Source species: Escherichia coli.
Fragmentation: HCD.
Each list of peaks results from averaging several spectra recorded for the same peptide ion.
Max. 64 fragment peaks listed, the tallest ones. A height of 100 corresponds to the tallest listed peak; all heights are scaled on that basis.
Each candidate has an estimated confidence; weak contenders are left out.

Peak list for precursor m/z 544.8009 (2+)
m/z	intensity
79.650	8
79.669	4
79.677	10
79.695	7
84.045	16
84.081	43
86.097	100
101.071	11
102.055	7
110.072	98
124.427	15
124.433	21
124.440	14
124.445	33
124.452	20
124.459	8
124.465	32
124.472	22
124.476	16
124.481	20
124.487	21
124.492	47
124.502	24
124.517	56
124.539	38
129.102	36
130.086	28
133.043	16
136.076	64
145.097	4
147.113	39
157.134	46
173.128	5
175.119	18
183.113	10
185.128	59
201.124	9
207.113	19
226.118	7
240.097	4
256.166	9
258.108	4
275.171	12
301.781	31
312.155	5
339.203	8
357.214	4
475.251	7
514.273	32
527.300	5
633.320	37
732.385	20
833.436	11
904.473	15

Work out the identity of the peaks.
147.113: y1+ +K; 275.171: y2+ +Q; 475.251: y4+ +AE; 633.320: y6+ +GT; 732.385: y7+ +V; 833.436: y8+ +T; 904.473: y9+ +A; 185.128: b2+ +LA; 256.166: b3+ +A; 357.214: b4+ +T; 129.102: y1-H2O+; 130.086: y1-NH3+; 339.203: b4-H2O+; 157.134: a2+; 84.045: imm E-H2O; 84.081: imm K-NH3; 86.097: imm L/I; 101.071: imm Q; 102.055: imm E

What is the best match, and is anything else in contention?
LAATVGTAEQK
Estimated probability: 99%
Alternative assignments: none close

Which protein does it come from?
Uncharacterized HTH-type transcriptional regulator YieP (yieP, P31475), residues 121 to 131.

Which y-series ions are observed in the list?
y1, y2, y4, y6, y7, y8 and y9.